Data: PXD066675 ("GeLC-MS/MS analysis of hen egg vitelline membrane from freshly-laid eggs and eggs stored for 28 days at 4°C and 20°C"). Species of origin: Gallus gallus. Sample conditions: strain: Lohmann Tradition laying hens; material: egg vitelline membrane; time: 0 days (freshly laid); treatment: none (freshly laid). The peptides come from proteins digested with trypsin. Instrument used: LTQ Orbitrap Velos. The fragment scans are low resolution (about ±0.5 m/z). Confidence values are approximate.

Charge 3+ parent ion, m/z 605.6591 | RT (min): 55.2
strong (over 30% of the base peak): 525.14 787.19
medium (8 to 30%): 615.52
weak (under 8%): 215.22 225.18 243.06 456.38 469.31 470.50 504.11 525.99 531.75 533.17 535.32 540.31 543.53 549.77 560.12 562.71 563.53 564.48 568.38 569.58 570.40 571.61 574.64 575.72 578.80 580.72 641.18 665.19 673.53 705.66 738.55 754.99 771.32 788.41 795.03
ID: EIPFVPNQGQKDTITK
Probability: 90%
PTMs: none
Formula: C81H131N21O26
Calculated monoisotopic mass: 1813.9574 Da
Precursor mass error: -1.1 ppm
Share of listed intensity explained: 72%
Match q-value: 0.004
Organism: Gallus gallus
Order taken from the database: E1-I2, F4-V5, P6-K16
Fragment matches:
525.14: y14³⁺
787.19: y14²⁺
615.52: y11²⁺
568.38: b5-H2O
215.22: a2
738.55: y13²⁺